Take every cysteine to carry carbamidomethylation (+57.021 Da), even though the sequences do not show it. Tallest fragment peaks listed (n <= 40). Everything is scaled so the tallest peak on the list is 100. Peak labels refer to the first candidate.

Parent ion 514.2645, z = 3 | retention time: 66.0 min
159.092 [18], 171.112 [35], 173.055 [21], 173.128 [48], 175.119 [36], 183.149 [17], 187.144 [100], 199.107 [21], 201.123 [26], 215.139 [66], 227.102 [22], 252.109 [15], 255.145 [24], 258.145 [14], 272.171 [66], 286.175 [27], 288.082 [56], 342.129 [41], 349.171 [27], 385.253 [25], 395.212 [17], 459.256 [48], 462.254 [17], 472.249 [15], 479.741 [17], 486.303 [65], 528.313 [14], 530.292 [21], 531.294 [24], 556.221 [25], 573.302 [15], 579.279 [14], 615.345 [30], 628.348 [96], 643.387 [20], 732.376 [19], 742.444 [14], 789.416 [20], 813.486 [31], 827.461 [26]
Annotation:
- y1 +R, 175.12
- y2 +P, 272.17
- y3 +L, 385.25
- y4 +T, 486.30
- y5 +E, 615.35
- y8++ +VDE, 479.74
- y2-NH3, 255.15
- internal-PED, 342.13
- internal-PEDVD, 556.22
Interpretation: LKPEDVDEETLPR
Match probability: 0.99
Mass error: -4.1 ppm | Explained intensity: 26% | Bonds covered: 6 of 12 | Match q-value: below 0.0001 | Stretches of unproven order: L1-D5, V6-E8

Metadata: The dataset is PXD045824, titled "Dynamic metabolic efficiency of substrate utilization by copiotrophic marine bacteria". Organisms in this study: Alteromonas macleodii and Ruegeria pomeroyi DSS-3. Recorded for this sample: strain: DSS-3; material: cells; medium: acetate. Proteolytic enzyme: trypsin. Spectra from Orbitrap Fusion.